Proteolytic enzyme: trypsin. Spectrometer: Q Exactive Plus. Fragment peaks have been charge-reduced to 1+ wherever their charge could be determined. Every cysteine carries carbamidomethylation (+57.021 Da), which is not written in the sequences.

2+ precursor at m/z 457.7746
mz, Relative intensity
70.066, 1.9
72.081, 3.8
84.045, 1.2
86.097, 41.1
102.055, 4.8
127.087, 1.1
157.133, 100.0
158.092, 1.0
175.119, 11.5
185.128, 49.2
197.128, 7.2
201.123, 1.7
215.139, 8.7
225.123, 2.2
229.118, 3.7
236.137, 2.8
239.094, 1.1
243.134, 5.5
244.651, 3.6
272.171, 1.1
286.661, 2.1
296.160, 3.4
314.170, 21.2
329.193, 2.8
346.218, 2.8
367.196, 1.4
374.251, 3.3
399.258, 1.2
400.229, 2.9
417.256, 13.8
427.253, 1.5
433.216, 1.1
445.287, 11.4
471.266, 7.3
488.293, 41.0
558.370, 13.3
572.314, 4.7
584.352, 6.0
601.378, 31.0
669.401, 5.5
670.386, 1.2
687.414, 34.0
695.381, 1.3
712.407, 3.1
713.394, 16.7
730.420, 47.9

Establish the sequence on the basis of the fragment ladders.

The precursor at m/z 457.7746, charge 2+, has a neutral mass of 913.535 Da.

Starting from water plus a proton (19.018), the y series reads from the C-terminus:
y1 175.119: +156.101 = R
y2 346.218: +171.099 = K(+43.01)
y3 417.256: +71.038 = A
y4 488.293: +71.037 = A
y5 601.378: +113.085 = L/I
y6 730.420: +129.042 = E
The gap from the last y ion to the whole peptide (MH+) is 184.12, which corresponds to possibly A + L/I (order not shown)

b ladder as read from the N-terminus, with a proton (1.007) as the base:
b2 185.128: +184.121 = possibly A + L/I (order not shown)
b3 314.170: +129.042 = E
b4 427.253: +113.083 = L/I

So far the sequence reads <gap 184.121>ELAAK(carb)R, with masses in place of the unread parts. Each L may be isoleucine.

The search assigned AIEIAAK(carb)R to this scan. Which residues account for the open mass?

184.121: AI, 184.121 by calculation
Total: 913.535 Da calculated, 913.535 Da from the precursor.

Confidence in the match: 90%
Ion assignments:
84.045: immonium E-18
86.097: immonium L/I
102.055: immonium E
157.133: a_2
158.092: y_1-17
175.119: y_1
185.128: b_2
215.139: int(IE-28)
225.123: int(IE-18)
236.137: y_4-17^2+
243.134: int(IE)
244.651: y_4^2+
296.160: b_3-18
314.170: b_3
329.193: y_2-17
346.218: y_2
399.258: a_4
400.229: y_3-17
417.256: y_3
427.253: b_4
471.266: y_4-17
488.293: y_4
584.352: y_5-17
601.378: y_5
712.407: y_6-18
713.394: y_6-17
730.420: y_6